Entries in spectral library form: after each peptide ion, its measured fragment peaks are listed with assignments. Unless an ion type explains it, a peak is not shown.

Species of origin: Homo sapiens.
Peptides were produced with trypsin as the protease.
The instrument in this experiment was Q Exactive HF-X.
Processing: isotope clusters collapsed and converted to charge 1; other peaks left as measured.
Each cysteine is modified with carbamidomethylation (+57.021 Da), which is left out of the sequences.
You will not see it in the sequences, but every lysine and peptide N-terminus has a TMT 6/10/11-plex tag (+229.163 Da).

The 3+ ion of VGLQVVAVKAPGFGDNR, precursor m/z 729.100
101.071 / 0.06 [immonium Q]
112.087 / 0.04 [immonium R-NH3]
120.081 / 0.05 [immonium F]
158.093 / 0.04 [y1-NH3]
171.113 / 0.04 [internal GL]
175.119 / 0.23 [y1]
230.171 / 0.89 [cleaved tag]
272.136 / 0.21 [y2-NH3]
289.163 / 1.00 [y2]
299.172 / 0.09 [internal GLQ]
301.245 / 0.20 [a1]
329.240 / 0.22 [b1]
386.261 / 0.21 [b2]
398.241 / 0.07 [internal GLQV]
471.350 / 0.09 [a3]
474.199 / 0.06 [internal PGFGD]
499.346 / 0.20 [b3]
528.372 / 0.05 [internal AVK]
599.410 / 0.09 [a4]
627.405 / 0.42 [b4]
726.473 / 0.29 [b5]
745.328 / 0.04 [y7-NH3]
762.355 / 0.26 [y7]
825.542 / 0.16 [b6]
833.393 / 0.14 [y8]
896.579 / 0.13 [b7]
995.649 / 0.04 [b8]
1190.651 / 0.12 [y9]
1289.719 / 0.10 [y10]
1324.910 / 0.07 [a9]
1352.907 / 0.33 [b9]
1360.756 / 0.18 [y11]
1395.949 / 0.10 [a10]
1423.944 / 0.16 [b10]
1459.824 / 0.04 [y12]
1460.827 / 0.06 [y12 iso1]
1558.890 / 0.06 [y13]
1686.952 / 0.03 [y14]
1897.139 / 0.17 [b15]
Est. probability: 0.99

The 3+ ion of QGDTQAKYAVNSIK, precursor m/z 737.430
101.071 / 0.05 [immonium Q]
136.076 / 0.19 [immonium Y]
230.171 / 1.00 [cleaved tag]
330.235 / 0.10 [a1]
358.230 / 0.15 [b1]
376.277 / 0.42 [y1]
489.362 / 0.06 [y2]
530.279 / 0.30 [b3]
576.393 / 0.12 [y3]
690.437 / 0.23 [y4]
759.386 / 0.08 [b5]
789.506 / 0.10 [y5]
830.424 / 0.05 [b6]
860.543 / 0.09 [y6]
1023.605 / 0.07 [y7]
1159.685 / 0.07 [a7]
1187.682 / 0.20 [b7]
1322.750 / 0.11 [a8]
1350.747 / 0.22 [b8]
1393.789 / 0.06 [a9]
1421.785 / 0.27 [b9]
1634.897 / 0.12 [b11]
1721.931 / 0.11 [b12]
1836.017 / 0.05 [y13-NH3]
1853.060 / 0.12 [y13]
Est. probability: 0.99

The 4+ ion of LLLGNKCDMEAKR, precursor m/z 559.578
102.055 / 0.06 [immonium E]
104.053 / 0.03 [immonium M]
112.087 / 0.05 [immonium R-NH3]
133.043 / 0.03 [immonium C(cam)]
158.093 / 0.06 [y1-NH3]
175.120 / 0.40 [y1]
230.171 / 0.84 [cleaved tag]
315.260 / 0.09 [a1]
343.255 / 0.17 [b1]
456.340 / 0.17 [b2]
569.424 / 0.06 [b3]
586.390 / 0.04 [y3-NH3]
603.415 / 0.12 [y3]
863.499 / 0.49 [y5]
1097.748 / 0.06 [b6]
1372.807 / 0.27 [b8]
1666.880 / 0.07 [y10]
1779.958 / 0.08 [y11]
2235.287 / 1.00 [precursor]
Est. probability: 0.99